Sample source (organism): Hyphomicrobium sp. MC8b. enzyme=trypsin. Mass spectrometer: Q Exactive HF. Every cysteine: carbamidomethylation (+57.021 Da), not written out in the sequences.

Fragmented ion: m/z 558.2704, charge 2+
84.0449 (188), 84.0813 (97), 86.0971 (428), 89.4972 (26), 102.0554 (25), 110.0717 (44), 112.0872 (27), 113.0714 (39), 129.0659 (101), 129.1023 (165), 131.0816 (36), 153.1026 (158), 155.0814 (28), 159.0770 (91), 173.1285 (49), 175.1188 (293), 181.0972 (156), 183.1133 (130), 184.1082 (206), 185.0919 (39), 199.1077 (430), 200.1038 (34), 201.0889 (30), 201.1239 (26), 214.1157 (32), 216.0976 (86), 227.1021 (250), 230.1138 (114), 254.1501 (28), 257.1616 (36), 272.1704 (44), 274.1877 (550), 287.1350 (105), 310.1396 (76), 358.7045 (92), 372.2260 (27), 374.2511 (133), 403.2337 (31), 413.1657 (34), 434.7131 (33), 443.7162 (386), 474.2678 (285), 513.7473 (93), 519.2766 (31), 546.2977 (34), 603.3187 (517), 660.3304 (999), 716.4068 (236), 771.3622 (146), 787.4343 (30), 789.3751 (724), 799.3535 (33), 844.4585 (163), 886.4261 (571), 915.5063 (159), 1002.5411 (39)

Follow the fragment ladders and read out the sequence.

A neutral mass of 1114.526 Da follows from the precursor at m/z 558.2704 with charge 2+.

In the y series, reading runs from the C-terminus and begins at water plus a proton (19.018):
y1 175.1188: +156.1010 = R
y2 274.1877: +99.0689 = V
y3 403.2337: +129.0460 = E
y4 474.2678: +71.0341 = A
y? 660.3304: +186.0626 = a gap that may be W, or A + D, or E + G (this step gives no order)
y? 789.3751: +129.0447 = E
y? 886.4261: +97.0510 = P
The last y ion falls 229.11 short of MH+, which corresponds to a gap that may be Q + T (this step gives no order)

b series, N-terminal residue first, counted from a proton (1.007):
b? 129.0659: +128.0586 = a gap that may be Q, or A + G (this step gives no order)
b? 230.1138: +101.0479 = T

The steps fix <gap 128.0586>TPE<gap 186.0626>AEVR, where a mass stands for residues that they leave open.

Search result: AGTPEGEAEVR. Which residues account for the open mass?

128.0586 = AG (calculated 128.059)
186.0626 = GE (calculated 186.064)
The peptide's calculated mass is 1114.525 Da.

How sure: confident, 99%
Fragment assignments: 84.0449 -> E-H2O immonium | 102.0554 -> E immonium | 112.0872 -> R-NH3 immonium | 129.0659 -> b2 | 131.0816 -> internal GT-CO | 159.0770 -> internal GT | 175.1188 -> y1 | 181.0972 -> internal TP-H2O | 199.1077 -> internal TP | 201.0889 -> internal EA | 227.1021 -> internal PE | 230.1138 -> b3 | 257.1616 -> y2-NH3 | 274.1877 -> y2 | 403.2337 -> y3 | 413.1657 -> internal PEGE | 434.7131 -> y8-H2O^2+ | 443.7162 -> y8^2+ | 474.2678 -> y4 | 513.7473 -> y10-H2O^2+ | 660.3304 -> y6 | 771.3622 -> y7-H2O | 789.3751 -> y7 | 886.4261 -> y8